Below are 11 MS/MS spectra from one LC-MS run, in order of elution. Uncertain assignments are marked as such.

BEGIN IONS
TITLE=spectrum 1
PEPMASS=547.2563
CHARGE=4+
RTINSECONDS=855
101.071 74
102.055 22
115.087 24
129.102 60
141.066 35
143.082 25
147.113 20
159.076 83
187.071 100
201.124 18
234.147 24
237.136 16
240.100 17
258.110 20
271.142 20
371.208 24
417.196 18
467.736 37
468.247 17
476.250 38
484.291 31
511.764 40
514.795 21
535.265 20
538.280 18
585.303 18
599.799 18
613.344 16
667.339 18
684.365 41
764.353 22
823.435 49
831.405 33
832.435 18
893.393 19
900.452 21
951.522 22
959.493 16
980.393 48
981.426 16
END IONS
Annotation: y1 +K (147.113); y2 +S (234.147); y3 +H (371.208); y4 +L (484.291); y5 +E (613.344); y6 +A (684.365); y7 +M[+15.9949] (831.405); y15²⁺ (900.452); b2 +AD (187.071); b3 +A (258.110); y1-H2O (129.102); y6-NH3 (667.339); y9-H2O²⁺ (535.265); b3-H2O (240.100); a2 (159.076); Q immonium (101.071); E immonium (102.055)
Top candidate: ADAEKAQEQQQQM[+15.9949]AELHSK
Match confidence: almost certain
Bond coverage: 10 of 18
Protein's organism: Homo sapiens
Precursor neutral mass: 2184.996 Da

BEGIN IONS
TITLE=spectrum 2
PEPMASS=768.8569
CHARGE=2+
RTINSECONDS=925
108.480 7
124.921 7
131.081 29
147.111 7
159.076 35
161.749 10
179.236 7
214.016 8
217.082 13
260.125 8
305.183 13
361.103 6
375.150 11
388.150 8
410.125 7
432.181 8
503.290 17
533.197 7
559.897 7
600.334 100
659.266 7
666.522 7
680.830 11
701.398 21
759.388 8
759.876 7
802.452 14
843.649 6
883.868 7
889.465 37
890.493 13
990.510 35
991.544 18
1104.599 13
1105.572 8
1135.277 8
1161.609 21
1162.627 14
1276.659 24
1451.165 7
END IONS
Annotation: y1 +K (147.111); y3 +SA (305.183); y5 +PT (503.290); y6 +P (600.334); y9 +STT (889.465); y10 +T (990.510); b2 +SA (159.076); b3 +T (260.125); b4 +D (375.150); b5 +G (432.181); a2 (131.081); internal TD (217.082)
Top candidate: SATDGN[+0.9840]TSTTPPTSAK
Match confidence: more likely than not
Other possibilities: SATDGNTSTTPPTSAK picked at isotope +1 - less likely
The extra dalton could be deamidation or an isotope peak.
Protein's organism: Homo sapiens
Precursor neutral mass: 1535.699 Da

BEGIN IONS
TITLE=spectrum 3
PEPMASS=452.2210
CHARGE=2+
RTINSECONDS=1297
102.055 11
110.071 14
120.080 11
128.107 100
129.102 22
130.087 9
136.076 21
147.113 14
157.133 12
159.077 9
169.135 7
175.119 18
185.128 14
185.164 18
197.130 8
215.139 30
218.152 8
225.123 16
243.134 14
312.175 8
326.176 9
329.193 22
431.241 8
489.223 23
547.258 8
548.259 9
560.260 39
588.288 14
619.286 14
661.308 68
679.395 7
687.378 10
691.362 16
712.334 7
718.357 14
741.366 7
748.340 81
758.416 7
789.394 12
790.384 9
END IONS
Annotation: y1 +R (175.119); y3 +PG (329.193); y4 +C[+57.0215] (489.223); y5 +A (560.260); y6 +T (661.308); y7 +S (748.340); b2 +[+42.0106]-LS (243.134); b2-H2O (225.123); a1 (128.107); a2 (215.139)
Top candidate: [+42.0106]-LSTAC[+57.0215]PGR
Match confidence: almost certain
Bond coverage: 6 of 7
Protein's organism: Homo sapiens
Precursor neutral mass: 902.427 Da

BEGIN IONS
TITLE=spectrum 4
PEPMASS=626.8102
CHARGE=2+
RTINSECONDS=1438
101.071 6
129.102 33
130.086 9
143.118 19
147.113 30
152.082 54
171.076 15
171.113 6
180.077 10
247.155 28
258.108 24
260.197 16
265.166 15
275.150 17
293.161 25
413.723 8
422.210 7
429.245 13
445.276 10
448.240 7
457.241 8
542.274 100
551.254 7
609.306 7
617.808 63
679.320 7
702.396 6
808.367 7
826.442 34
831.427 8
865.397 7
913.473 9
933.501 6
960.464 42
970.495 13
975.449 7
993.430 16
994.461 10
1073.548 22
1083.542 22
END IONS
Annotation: y1 +K (147.113); y2 +L (260.197); y4 +GQ (445.276); y7 +EQE (831.427); y8 +E (960.464); y9 +L (1073.548); b1 +[+42.0106]-H (180.077); b2 +L (293.161); b8 (993.430); y1-H2O (129.102); y1-NH3 (130.086); b2-H2O (275.150); a1 (152.082); a2 (265.166); p-H2O²⁺ (617.808); internal EQ (258.108); Q immonium (101.071)
Top candidate: [+42.0106]-HLEEQEGQLK
Match confidence: almost certain
Bond coverage: 6 of 9
Protein's organism: Homo sapiens
Precursor neutral mass: 1251.606 Da

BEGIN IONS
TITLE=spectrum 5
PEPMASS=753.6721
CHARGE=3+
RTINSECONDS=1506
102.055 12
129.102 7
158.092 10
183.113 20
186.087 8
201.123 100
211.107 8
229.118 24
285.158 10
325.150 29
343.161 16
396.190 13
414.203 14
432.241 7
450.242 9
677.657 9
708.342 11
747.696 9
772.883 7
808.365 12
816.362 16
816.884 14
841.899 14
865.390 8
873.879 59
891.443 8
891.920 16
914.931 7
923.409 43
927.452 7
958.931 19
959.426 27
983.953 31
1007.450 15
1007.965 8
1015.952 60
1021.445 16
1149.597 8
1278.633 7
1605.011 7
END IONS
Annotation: y3 +AWR (432.241); y8 (1021.445); y11²⁺ +HEK (708.342); y13²⁺ +SE (816.362); y14²⁺ +D (873.879); y15²⁺ +V (923.409); y16²⁺ +A (958.931); y17²⁺ +N (1015.952); b2 +EV (229.118); b3 +N (343.161); b4 +A (414.203); y1-NH3 (158.092); y17-CH4SO²⁺ (983.953); y17-NH3²⁺ (1007.450); b2-H2O (211.107); b3-H2O (325.150); b4-H2O (396.190); a1 (102.055); a2 (201.123); internal NA (186.087); internal VNA (285.158); y16²⁺ M+1 (959.426)
Top candidate: EVNAVDSEHEKNVM[+15.9949]NDAWR
Match confidence: highly likely
Bond coverage: 8 of 18
Protein's organism: Homo sapiens
Precursor neutral mass: 2257.994 Da

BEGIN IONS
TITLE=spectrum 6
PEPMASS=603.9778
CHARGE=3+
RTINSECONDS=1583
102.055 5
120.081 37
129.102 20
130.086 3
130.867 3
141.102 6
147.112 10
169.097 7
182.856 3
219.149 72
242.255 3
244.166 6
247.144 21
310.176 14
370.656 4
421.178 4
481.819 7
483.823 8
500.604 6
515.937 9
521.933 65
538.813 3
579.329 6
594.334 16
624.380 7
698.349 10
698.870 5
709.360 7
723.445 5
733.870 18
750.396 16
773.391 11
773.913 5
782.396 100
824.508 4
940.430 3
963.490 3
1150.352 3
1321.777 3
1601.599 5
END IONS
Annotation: y1 +K (147.112); y2 +Y (310.176); y6 (723.445); y12²⁺ (698.349); y13²⁺ +A (733.870); y14²⁺ +P (782.396); y14³⁺ (521.933); b2 +FV (247.144); y1-H2O (129.102); y1-NH3 (130.086); y14-CH4SO²⁺ (750.396); y14-H2O²⁺ (773.391); a2 (219.149); internal PA-CO (141.102); internal PA (169.097); E immonium (102.055); F immonium (120.081)
Top candidate: FVPAEM[+15.9949]GTHTVSVKYK
Match confidence: highly likely
Bond coverage: 6 of 15
Protein's organism: Homo sapiens
Precursor neutral mass: 1808.912 Da

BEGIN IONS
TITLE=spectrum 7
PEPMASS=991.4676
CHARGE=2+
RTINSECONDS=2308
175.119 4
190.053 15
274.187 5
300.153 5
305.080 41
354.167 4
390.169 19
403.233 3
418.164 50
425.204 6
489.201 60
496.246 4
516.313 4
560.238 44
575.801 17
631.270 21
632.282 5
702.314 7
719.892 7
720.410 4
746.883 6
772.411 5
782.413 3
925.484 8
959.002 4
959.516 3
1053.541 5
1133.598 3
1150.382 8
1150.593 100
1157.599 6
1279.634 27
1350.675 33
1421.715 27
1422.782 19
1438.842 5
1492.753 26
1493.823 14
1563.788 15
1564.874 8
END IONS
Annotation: y1 +R (175.119); y2 +V (274.187); y3 +E (403.233); y4 +L (516.313); y8 (925.484); y10 +GA (1053.541); y11 +P (1150.593); y11²⁺ (575.801); y12 +E (1279.634); y13 +A (1350.675); y14 +A (1421.715); y15 +A (1492.753); y15²⁺ (746.883); y16 +A (1563.788); internal DLA (300.153)
Top candidate: [+43.0058]-M[+15.9949]DLAAAAEPGAGSQHLEVR
Match confidence: almost certain
Bond coverage: 12 of 18
Protein's organism: Homo sapiens
Precursor neutral mass: 1980.921 Da

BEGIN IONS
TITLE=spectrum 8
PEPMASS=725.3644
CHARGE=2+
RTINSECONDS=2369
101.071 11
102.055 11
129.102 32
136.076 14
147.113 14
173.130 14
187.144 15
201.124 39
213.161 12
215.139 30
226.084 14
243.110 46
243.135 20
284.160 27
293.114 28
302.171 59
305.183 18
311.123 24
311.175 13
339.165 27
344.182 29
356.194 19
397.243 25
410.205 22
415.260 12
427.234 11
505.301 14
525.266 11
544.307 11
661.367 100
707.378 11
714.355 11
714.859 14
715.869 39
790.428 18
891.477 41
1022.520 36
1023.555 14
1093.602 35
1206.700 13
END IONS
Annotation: y1 +K (147.113); y3 +TG (305.183); y5 +SL (505.301); y8 +GEV (790.428); y9 +T (891.477); y10 +M (1022.520); b2 +QN (243.110); b3 +L (356.194); b4 +A (427.234); y1-H2O (129.102); b2-NH3 (226.084); b3-NH3 (339.165); b4-NH3 (410.205); a1 (101.071); p-H2O²⁺ (715.869); internal SLT-H2O (284.160); internal SLT (302.171); E immonium (102.055)
Top candidate: QNLAMTGEVSLTGK picked at isotope +1
Match confidence: highly likely
Bond coverage: 8 of 13
Protein's organism: Homo sapiens
Precursor neutral mass: 1448.714 Da (M+1 peak)

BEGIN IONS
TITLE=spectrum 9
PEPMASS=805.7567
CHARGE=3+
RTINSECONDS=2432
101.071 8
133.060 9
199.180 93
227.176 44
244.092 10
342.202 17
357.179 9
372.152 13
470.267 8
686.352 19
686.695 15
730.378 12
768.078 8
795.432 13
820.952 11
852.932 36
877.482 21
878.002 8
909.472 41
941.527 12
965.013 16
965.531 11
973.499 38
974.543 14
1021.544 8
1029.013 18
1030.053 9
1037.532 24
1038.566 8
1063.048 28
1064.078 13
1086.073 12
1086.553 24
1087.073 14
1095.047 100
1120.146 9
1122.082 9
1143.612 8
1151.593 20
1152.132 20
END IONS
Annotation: y14²⁺ (852.932); y15²⁺ +L (909.472); y16²⁺ +Q (973.499); y17²⁺ +Q (1037.532); y18²⁺ +D (1095.047); y19²⁺ +L (1151.593); b2 +LL (227.176); b3 +D (342.202); b4 +Q (470.267); y17-NH3²⁺ (1029.013); y18-CH4SO²⁺ (1063.048); a2 (199.180); internal DQ (244.092); internal LDQ (357.179); internal DQQ (372.152); Q immonium (101.071)
Top candidate: LLDQQLDQELVKRDEQLGM[+15.9949]K
Match confidence: highly likely
Bond coverage: 6 of 19
Protein's organism: Homo sapiens
Precursor neutral mass: 2414.248 Da

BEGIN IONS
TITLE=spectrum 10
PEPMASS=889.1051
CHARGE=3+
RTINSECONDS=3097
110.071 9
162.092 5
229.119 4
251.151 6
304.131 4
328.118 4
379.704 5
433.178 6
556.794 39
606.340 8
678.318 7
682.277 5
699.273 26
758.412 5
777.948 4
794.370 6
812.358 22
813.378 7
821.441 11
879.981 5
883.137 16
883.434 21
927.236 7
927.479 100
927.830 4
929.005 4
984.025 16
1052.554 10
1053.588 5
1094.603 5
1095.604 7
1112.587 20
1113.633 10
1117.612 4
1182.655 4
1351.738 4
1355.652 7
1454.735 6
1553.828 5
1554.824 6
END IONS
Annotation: y7²⁺ (379.704); y11 (1112.587); y11²⁺ (556.794); y15 (1554.824); y16²⁺ +S (821.441); y18²⁺ +PD (927.479); y19²⁺ +I (984.025); y20²⁺ +H (1052.554); b2 +[+42.0106]-FN (304.131); b3 +E (433.178); b5 +EH (699.273); b6 +I (812.358); a1 (162.092); p-NH3³⁺ (883.434); internal HI (251.151); H immonium (110.071)
Top candidate: [+42.0106]-FNEEHIPDSPFVVPVASPSGDARR
Match confidence: highly likely
Bond coverage: 9 of 23
Protein's organism: Homo sapiens
Precursor neutral mass: 2664.293 Da

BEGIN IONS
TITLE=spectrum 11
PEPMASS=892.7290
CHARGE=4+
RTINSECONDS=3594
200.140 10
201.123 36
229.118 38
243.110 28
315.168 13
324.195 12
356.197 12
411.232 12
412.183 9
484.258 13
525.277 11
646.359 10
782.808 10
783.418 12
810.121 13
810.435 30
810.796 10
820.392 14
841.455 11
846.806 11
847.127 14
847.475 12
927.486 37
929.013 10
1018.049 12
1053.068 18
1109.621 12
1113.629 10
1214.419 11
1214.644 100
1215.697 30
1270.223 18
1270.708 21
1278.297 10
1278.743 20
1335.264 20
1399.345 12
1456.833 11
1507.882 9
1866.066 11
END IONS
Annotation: y23²⁺ (1214.644); b2 +EV (229.118); b3-H2O (324.195); b4-H2O (411.232); b5-H2O (525.277); a2 (201.123); internal LSN (315.168)
Top candidate: EVLSNINQLQPLIATHADLLLNSASQHSPDSLK picked at isotope +1
Match confidence: about even
Precursor neutral mass: 3566.887 Da (M+1 peak)

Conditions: This one is from Homo sapiens. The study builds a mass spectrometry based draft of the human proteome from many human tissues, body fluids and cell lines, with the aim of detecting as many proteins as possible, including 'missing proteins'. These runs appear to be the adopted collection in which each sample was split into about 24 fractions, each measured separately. Digestion: trypsin. How were the ions fragmented? By HCD.